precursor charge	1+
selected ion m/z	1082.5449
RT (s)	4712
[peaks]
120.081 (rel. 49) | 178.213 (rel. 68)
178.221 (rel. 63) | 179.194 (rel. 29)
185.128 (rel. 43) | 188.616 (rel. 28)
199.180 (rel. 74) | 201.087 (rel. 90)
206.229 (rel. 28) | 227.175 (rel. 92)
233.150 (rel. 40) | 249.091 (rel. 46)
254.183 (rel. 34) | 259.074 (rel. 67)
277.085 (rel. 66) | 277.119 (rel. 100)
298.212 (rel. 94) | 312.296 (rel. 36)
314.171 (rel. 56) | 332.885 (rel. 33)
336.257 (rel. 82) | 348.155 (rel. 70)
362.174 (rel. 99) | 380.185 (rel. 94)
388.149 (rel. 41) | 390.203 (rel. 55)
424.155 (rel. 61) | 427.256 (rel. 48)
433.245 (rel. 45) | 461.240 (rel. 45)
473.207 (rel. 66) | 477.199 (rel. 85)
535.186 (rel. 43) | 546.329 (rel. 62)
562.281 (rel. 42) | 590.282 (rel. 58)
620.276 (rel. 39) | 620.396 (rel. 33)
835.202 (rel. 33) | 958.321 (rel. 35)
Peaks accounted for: {"y2+": 233.150, "y3+": 380.185, "b2+": 227.175, "b3+": 298.212, "b4+": 427.256, "y3-H2O+": 362.174, "a2+": 199.180, "internal LAE": 314.171, "internal AEF": 348.155, "internal FEM(+15.99)": 424.155, "internal LAEF": 461.240, "internal AEFE": 477.199, "immonium F": 120.081}
Likeliest peptide: ILAEFEM(+15.99)TL
Certainty: 0.99
Modified residues: oxidation on M7 | Chemical formula: C49H79N9O16S | Calculated mass: 1081.5365 Da | Intensity explained: 40% | Backbone bonds with an ion: 5 of 8 | Measured neutral mass: 1081.538 Da

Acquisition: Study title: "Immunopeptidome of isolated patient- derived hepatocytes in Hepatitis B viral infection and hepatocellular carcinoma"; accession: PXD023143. The sample was taken from Homo sapiens. The study maps HLA class I peptides presented by primary hepatocytes isolated from liver tissue of patients with HBV infection and/or hepatocellular carcinoma, to find HBV-derived and tumour-associated antigen peptides for immunotherapy. Hepatocytes from tumour-free and tumour tissues were isolated without perfusion, HLA-I complexes were immunoprecipitated, and the eluted peptides were identified by LC-MS/MS. The sample: extract: HLA-I bound peptides (immunoprecipitation). Peptides analyzed as is, no protease digest. Spectra from Orbitrap Fusion Lumos, fragmentation method HCD.